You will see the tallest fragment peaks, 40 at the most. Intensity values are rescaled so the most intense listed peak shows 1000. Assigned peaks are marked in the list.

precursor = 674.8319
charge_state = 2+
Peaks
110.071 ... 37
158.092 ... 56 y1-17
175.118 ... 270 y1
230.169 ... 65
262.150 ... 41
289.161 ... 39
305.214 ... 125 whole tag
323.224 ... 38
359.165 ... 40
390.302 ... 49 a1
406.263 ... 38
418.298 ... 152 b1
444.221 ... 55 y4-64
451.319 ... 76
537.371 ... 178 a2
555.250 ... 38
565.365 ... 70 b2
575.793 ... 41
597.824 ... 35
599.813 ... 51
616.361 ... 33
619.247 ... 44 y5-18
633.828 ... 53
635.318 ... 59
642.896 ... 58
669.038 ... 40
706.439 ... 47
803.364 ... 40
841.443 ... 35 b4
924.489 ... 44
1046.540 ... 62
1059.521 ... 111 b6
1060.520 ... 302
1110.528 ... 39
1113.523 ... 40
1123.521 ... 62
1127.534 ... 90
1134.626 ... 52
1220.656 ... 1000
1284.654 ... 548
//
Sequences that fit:
  [+304.2071]-LFM[+15.9949]EM[+15.9949]ADR (confident, 99%)
Theoretical neutral mass: 1347.6487 Da; Mass error: +0.4 ppm; Explained intensity: 27%; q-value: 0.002; Protein match: Alpha-N-acetylgalactosaminidase (Naga, Q9QWR8); Protein positions: 54-61; Taxon: Mus musculus; Precursor neutral mass: 1347.649 Da; Order not shown by the fragments: M3-E4, M5-A6

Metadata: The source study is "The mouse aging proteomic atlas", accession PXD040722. The biological material was derived from Mus musculus. Recorded for this sample: strain: C57BL/6J; genotype: wild type; mixed in run: ages 6, 15, 24 and 30 months. Digestion enzyme: trypsin. Mass spectrometer: Orbitrap Fusion Lumos.